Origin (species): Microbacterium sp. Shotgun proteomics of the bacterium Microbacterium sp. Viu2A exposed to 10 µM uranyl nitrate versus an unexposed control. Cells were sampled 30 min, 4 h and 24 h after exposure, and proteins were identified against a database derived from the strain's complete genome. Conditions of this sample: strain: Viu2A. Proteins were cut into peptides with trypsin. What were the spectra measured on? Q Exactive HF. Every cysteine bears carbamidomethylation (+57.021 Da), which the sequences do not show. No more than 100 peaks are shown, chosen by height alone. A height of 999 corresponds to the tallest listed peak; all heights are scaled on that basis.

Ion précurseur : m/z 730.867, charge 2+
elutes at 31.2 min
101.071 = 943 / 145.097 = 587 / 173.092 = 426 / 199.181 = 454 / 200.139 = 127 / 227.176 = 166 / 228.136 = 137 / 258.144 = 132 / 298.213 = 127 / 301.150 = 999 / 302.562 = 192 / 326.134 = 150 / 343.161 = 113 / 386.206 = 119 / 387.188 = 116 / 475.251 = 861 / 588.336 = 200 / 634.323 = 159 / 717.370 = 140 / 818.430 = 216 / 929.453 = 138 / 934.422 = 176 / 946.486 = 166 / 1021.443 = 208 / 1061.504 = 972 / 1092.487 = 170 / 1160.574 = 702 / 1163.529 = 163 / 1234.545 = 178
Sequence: LIAAASNADGTETAR
P(correct): 90%
Other contenders: n/a
Molecular formula: C59H101N19O24 | Calculated mass: 1459.7267 Da | Matched intensity: 20% | Observed mass: 1459.719 Da | Order not shown by the fragments: N7-D9, G10-R15
Assigned peaks: a(2) = 199.181, b(2) = 227.176, b(3) = 298.213, y(6) = 634.323, y(9) = 934.422, y(10) = 1021.443, y(11) = 1092.487, y(12) = 1163.529, y(13) = 1234.545